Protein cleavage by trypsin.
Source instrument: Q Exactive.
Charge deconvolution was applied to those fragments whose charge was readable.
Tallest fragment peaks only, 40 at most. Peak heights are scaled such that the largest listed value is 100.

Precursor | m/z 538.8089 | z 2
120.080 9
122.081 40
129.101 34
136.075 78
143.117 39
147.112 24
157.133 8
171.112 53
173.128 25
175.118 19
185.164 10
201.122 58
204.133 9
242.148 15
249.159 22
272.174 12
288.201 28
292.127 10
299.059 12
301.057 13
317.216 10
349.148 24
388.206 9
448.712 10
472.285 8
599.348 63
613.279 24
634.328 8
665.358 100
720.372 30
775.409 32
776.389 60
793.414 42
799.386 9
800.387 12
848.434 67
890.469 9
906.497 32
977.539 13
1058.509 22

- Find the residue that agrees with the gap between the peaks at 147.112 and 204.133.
  Observed 57.021, residue mass 57.021, matched to glycine (G).

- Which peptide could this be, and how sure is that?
  VALQGYQIGK - 99%

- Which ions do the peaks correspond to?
  147.112 y1 | 204.133 y2 | 317.216 y3 | 665.358 y6 | 793.414 y7 | 906.497 y8 | 977.539 y9 | 171.112 b2 | 129.101 y1-H2O | 776.389 y7-NH3 | 143.117 a2 | 242.148 internal LQ | 292.127 internal YQ | 349.148 internal QGY | 136.075 imm Y

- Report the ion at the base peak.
  You are looking at y6 at m/z 665.358, which corresponds to the last 6 residues (GYQIGK), charge 1+.

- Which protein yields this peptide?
  Myosin-14 (XI-H, F4JM19), residues 711 to 720; it is shared, with other genes numbering 4.

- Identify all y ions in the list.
  y1, y2, y3, y6, y7, y8 and y9.